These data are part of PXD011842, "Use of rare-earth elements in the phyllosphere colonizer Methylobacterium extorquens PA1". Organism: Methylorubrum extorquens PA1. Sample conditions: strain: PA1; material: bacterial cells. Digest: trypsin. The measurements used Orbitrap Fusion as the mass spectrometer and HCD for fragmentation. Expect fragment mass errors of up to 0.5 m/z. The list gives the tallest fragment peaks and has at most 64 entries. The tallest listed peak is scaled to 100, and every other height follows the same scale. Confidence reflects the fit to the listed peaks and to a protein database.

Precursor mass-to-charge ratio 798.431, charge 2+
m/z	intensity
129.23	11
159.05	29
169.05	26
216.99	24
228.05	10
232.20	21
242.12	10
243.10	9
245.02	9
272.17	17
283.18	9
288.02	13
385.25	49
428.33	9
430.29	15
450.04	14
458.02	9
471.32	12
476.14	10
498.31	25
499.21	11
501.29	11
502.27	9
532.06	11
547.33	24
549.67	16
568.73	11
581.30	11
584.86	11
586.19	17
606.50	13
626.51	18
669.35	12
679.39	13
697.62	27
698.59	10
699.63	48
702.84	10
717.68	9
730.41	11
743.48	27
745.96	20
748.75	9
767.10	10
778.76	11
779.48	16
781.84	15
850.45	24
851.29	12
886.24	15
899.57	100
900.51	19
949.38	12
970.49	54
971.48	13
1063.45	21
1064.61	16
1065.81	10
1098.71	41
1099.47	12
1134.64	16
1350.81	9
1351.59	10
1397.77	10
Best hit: VVWLKAPTDDAGAPR [confident, 99%]
Formula: C72H114N20O21
Backbone bonds with an ion: 8 of 14
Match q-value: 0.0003
Neutral mass: 1594.847 Da
Peak annotations:
129.23	11	?
159.05	29	imm(W)
169.05	26	?
216.99	24	?
228.05	10	?
232.20	21	?
242.12	10	?
243.10	9	?
245.02	9	?
272.17	17	y2
283.18	9	?
288.02	13	?
385.25	49	b3
428.33	9	?
430.29	15	?
450.04	14	?
458.02	9	?
471.32	12	y5
476.14	10	?
498.31	25	b4
499.21	11	b4 isotope
501.29	11	?
502.27	9	?
532.06	11	?
547.33	24	?
549.67	16	?
568.73	11	?
581.30	11	?
584.86	11	?
586.19	17	y6
606.50	13	y12++
626.51	18	b5
669.35	12	a6
679.39	13	b6-H2O
697.62	27	b6
698.59	10	b6 isotope
699.63	48	y13++
702.84	10	?
717.68	9	?
730.41	11	?
743.48	27	?
745.96	20	?
748.75	9	?
767.10	10	?
778.76	11	?
779.48	16	?
781.84	15	?
850.45	24	?
851.29	12	?
886.24	15	?
899.57	100	y9
900.51	19	y9 isotope
949.38	12	?
970.49	54	y10
971.48	13	y10 isotope
1063.45	21	?
1064.61	16	?
1065.81	10	?
1098.71	41	y11
1099.47	12	?
1134.64	16	?
1350.81	9	?
1351.59	10	?
1397.77	10	y13